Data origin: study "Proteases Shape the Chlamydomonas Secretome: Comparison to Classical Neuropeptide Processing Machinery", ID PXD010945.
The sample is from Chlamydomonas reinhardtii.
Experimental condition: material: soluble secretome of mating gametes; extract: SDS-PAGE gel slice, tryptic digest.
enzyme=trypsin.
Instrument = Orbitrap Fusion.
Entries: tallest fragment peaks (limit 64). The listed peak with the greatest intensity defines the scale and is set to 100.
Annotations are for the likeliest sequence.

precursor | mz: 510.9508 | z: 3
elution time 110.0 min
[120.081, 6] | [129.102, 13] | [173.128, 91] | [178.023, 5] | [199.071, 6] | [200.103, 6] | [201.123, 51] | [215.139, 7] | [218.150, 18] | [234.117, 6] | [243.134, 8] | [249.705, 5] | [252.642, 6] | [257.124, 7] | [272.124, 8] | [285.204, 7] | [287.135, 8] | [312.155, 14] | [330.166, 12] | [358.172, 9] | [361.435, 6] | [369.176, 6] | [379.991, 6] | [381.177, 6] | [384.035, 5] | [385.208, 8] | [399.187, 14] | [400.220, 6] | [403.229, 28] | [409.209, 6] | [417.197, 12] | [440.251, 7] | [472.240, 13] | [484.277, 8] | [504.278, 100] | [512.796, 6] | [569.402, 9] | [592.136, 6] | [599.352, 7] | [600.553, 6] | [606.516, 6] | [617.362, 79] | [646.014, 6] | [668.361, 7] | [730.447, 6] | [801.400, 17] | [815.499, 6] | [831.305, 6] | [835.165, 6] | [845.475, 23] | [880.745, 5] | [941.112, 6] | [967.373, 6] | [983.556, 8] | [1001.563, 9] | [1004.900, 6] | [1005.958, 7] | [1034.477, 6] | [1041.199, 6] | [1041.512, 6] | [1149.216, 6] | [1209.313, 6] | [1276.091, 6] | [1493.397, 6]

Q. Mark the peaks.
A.
m/z 218.150: y2
m/z 403.229: y4
m/z 504.278: y5
m/z 252.642: y5^2
m/z 617.362: y6
m/z 730.447: y7
m/z 845.475: y8
m/z 1001.563: y10
m/z 201.123: b2
m/z 330.166: b3
m/z 417.197: b4
m/z 801.400: b8
m/z 129.102: y1-H2O
m/z 599.352: y6-H2O
m/z 983.556: y10-H2O
m/z 312.155: b3-H2O
m/z 399.187: b4-H2O
m/z 668.361: b7-H2O
m/z 173.128: a2
m/z 200.103: int QA
m/z 215.139: int LT
m/z 243.134: int LE
m/z 257.124: int GQA
m/z 272.124: int GVD
m/z 287.135: int TGQ
m/z 358.172: int TGQA
m/z 385.208: int IGVD
m/z 400.220: int LTGQ

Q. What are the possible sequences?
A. SLESIGVDILTGQAK
Match confidence: high

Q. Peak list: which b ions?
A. b2, b3, b4 and b8.